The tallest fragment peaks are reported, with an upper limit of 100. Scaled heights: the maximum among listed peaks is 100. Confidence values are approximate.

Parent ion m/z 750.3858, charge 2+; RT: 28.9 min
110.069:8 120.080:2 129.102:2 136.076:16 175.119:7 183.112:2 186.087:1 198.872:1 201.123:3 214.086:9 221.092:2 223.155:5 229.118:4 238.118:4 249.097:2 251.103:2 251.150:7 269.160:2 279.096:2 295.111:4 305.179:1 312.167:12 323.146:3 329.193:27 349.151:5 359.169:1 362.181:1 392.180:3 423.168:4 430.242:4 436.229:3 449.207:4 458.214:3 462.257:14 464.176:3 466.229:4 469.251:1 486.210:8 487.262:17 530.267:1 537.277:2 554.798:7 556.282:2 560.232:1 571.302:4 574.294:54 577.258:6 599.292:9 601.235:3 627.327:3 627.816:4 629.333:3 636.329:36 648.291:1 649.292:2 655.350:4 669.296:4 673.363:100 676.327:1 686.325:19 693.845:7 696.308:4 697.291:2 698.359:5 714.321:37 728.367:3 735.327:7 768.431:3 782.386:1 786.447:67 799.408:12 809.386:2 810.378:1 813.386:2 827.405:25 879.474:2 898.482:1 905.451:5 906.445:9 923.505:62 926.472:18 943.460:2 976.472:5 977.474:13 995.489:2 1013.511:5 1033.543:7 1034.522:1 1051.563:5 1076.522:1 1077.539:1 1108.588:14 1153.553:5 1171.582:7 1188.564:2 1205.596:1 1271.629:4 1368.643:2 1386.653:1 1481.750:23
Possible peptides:
1) LDYGQHIVSGTPGR (99%)
Modifications: none | Elemental formula: C65H102N20O21 | Precursor mass error: +2.8 ppm | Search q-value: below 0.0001 | Protein match: RNA helicase (SMACR_03934, A0A8S9A2D7) | Residues: 141-154
Ion assignments: 673.363 = y7; 786.447 = y8; 923.505 = y9; 574.294 = y6; 714.321 = b6; 636.329 = y12²⁺; 329.193 = y3; 827.405 = b7; 686.325 = a6; 926.472 = b8; 487.262 = y5; 136.076 = immonium Y; 462.257 = y9²⁺; 1108.588 = y11; 799.408 = a7; 312.167 = y3-NH3; 486.210 = internal-YGQH; 693.845 = y13²⁺; 1171.582 = b11; 251.150 = internal-HI; 1033.543 = y10-H2O; 175.119 = y1; 554.798 = y11²⁺; 577.258 = b5; 349.151 = internal-YGQ; 1051.563 = y10; 1153.553 = b11-H2O; 223.155 = internal-HI-CO; 1013.511 = b9; 655.350 = y7-H2O; 696.308 = b6-H2O; 627.816 = y12-NH3²⁺; 430.242 = y4; 229.118 = b2; 449.207 = b4; 627.327 = y12-H2O²⁺; 323.146 = internal-GQH; 436.229 = internal-GQHI; 768.431 = y8-H2O; 392.180 = b3; 201.123 = a2; 464.176 = internal-DYGQ; 995.489 = b9-H2O; 697.291 = b6-NH3; 279.096 = internal-DY; 809.386 = b7-H2O; 221.092 = internal-YG; 556.282 = y6-H2O; 251.103 = internal-DY-CO; 186.087 = internal-GQ; 898.482 = a8; 469.251 = y5-H2O; 810.378 = b7-NH3; 560.232 = b5-NH3
Likely also present: FM[+15.9949]QVAGLSGGGGDGTK (2+), giving 295.111 = b2; 305.179 = y3; 423.168 = b3; 648.291 = y8; 735.327 = y9; 976.472 = y12

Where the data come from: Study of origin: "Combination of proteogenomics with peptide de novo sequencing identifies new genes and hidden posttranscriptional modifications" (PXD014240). Sample: Sordaria macrospora. Recorded for this sample: strain: R19027 (wild type); genotype: wild type; genome: PRJNA391581; material: mycelium; time: 7 days; medium: BMM liquid medium; method: trypsin digestion, pH 8. Digestion enzyme: trypsin.